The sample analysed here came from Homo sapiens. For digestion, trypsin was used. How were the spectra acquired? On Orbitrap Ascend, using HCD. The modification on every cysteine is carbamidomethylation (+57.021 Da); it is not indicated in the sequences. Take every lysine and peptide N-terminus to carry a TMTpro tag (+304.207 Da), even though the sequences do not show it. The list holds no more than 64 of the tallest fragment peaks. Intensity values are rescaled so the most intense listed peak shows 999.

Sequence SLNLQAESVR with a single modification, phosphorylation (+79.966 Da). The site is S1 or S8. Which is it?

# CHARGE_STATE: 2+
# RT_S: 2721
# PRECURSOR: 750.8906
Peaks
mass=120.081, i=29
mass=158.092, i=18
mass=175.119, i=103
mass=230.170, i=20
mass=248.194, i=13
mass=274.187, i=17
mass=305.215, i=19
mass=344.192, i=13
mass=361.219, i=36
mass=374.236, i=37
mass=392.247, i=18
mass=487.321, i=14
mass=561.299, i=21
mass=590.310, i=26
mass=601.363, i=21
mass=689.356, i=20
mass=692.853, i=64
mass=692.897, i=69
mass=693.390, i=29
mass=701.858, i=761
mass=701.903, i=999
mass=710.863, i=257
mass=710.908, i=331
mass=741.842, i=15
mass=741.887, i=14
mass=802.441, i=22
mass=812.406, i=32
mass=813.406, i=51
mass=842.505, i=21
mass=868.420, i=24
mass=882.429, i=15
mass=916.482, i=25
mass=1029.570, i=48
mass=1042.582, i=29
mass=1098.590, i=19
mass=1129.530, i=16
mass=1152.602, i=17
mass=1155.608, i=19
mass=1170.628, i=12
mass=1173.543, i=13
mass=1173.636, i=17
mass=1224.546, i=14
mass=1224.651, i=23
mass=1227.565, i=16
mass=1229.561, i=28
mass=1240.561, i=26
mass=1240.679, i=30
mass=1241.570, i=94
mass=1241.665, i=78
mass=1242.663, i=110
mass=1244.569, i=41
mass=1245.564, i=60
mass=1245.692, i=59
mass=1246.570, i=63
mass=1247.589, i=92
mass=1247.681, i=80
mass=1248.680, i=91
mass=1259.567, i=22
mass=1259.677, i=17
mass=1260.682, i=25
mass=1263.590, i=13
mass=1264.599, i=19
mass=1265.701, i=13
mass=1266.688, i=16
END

The site of modification is S1; the peptide is S[+79.9663]LNLQAESVR. S1 accounts for y3 at 361.219, y8 at 916.482 and y9 at 1029.570, which S8 cannot do.

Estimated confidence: almost certain
Assigned peaks:
- y1, 175.119
- y2, 274.187
- y3, 361.219
- y5, 561.299
- y6, 689.356
- y7, 802.441
- y8, 916.482
- y9, 1029.570
- y1-NH3, 158.092
- y3-NH3, 344.192
- b2-H3PO4, 487.321
- b3-H3PO4, 601.363
- b5-H3PO4, 842.505
- b7-H3PO4, 1042.582
- prec-H3PO4^2, 701.903
- prec-H2O^2, 741.887
- intact tag, 305.215